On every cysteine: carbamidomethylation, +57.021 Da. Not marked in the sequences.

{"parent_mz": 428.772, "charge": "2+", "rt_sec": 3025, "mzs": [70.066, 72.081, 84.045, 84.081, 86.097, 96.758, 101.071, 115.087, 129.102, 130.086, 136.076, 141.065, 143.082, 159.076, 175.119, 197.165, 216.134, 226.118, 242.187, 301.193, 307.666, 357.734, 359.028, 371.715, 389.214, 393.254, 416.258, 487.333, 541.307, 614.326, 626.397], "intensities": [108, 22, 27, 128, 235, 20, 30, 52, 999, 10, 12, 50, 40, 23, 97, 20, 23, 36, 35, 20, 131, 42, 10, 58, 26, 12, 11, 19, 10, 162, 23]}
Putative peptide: AALNALKR
Probability: 98%
Alternative assignments: n/a
Modified residues: none | Explained intensity: 26% | Backbone bonds with an ion: 5 of 7 | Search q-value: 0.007 | Protein: Charged multivesicular body protein 4b (TRIADDRAFT_37535, B3RV79) | Location: 54-61 | Measured neutral mass: 855.529 Da | Order not fixed by the main ion series: A5-K7
Fragment annotation: 84.08: immonium K-17 | 86.10: immonium L/I | 115.09: a2 | 143.08: b2 | 175.12: y1 | 301.19: y5^2 | 357.73: y6^2 | 393.25: y7^2 | 487.33: y4

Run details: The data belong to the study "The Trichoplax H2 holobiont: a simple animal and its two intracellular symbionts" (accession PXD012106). Biological source: Trichoplax sp. H2. The sample: material: whole animals. Protein cleavage by trypsin. MS2 spectra: HCD, acquired on Q Exactive.